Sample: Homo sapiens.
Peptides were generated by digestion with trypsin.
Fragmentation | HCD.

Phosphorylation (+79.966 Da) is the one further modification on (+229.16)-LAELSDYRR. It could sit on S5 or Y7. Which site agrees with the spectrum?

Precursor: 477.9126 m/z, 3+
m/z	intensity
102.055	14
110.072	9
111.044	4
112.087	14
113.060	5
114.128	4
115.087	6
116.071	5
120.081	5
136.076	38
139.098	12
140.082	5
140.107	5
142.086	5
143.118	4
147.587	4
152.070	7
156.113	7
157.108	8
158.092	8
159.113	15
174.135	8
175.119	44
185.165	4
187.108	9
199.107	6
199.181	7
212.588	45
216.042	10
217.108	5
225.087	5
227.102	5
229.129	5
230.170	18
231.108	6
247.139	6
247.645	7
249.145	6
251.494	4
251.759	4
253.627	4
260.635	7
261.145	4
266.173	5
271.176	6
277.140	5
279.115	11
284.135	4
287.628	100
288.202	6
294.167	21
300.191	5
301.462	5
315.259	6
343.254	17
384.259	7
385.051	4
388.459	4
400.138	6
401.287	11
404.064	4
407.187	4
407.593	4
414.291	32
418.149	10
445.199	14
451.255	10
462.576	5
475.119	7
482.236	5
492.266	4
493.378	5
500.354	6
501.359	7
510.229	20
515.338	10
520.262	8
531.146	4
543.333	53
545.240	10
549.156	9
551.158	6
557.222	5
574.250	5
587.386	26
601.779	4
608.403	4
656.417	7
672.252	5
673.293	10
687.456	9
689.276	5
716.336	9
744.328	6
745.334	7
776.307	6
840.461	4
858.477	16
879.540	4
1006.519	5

Evidence: y3^2+ at 287.628, y3 at 574.250 and b6 at 858.477. Fits Y7. Does not fit S5. The modification is on Y7: (+229.16)-LAELSDY(+79.97)RR.

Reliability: firm, 99%
Interpreted peaks: 102.055 (immonium E), 112.087 (immonium R-NH3), 136.076 (immonium Y), 157.108 (y1-H2O), 158.092 (y1-NH3), 175.119 (y1), 216.042 (immonium Y(ph)), 230.170 (intact tag), 279.115 (y3-NH3^2+), 287.628 (y3^2+), 315.259 (a1), 343.254 (b1), 414.291 (b2), 445.199 (y6^2+), 515.338 (a3), 543.333 (b3), 545.240 (y8^2+), 557.222 (y3-NH3), 574.250 (y3), 656.417 (b4), 672.252 (y4-NH3), 689.276 (y4), 776.307 (y5), 840.461 (b6-H2O), 858.477 (b6)